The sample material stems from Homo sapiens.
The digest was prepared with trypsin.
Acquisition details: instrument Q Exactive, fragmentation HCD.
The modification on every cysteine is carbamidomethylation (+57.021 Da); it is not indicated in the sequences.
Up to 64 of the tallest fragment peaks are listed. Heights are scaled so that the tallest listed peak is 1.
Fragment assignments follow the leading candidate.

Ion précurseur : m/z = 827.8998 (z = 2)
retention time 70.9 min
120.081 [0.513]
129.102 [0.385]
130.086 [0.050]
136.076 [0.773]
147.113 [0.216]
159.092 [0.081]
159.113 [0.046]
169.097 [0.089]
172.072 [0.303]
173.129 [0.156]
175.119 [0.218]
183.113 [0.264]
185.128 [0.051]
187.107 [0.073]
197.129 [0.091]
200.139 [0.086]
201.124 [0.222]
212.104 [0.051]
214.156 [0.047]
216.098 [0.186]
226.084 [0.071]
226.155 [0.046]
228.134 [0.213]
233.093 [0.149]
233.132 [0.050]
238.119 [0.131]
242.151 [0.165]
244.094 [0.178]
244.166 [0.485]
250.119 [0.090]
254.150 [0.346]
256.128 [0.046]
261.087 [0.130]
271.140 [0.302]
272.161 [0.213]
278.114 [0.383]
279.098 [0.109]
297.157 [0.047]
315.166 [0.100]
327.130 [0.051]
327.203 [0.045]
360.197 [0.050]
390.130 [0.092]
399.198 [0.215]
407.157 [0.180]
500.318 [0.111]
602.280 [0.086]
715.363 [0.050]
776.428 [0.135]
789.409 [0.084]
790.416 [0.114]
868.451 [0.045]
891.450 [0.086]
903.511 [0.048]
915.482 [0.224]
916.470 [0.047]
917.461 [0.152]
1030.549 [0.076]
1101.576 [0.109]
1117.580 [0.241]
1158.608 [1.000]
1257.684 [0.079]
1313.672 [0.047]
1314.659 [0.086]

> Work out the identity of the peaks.
- 136.076: imm. Y
- 120.081: imm. F
- 244.166: y2
- 129.102: y1-H2O
- 278.114: b2
- 915.482: y8
- 147.113: y1
- 407.157: b3
- 261.087: b2-NH3
- 1101.576: y10
- 390.130: b3-NH3
- 250.119: a2
- 602.280: y5
- 130.086: y1-NH3
- 715.363: y6
- 226.155: y2-H2O

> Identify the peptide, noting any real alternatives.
{"YNEFSVSLLNEDPK": "very strong"}

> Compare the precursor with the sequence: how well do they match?
-2.2 ppm, based on a calculated m/z of 827.9016.

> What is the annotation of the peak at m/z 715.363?
m/z 715.363 is assigned as y6, that is, the last 6 residues (LNEDPK), charge 1+.

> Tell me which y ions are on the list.
y1, y2, y5, y6, y8 and y10.

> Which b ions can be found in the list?
b2 and b3.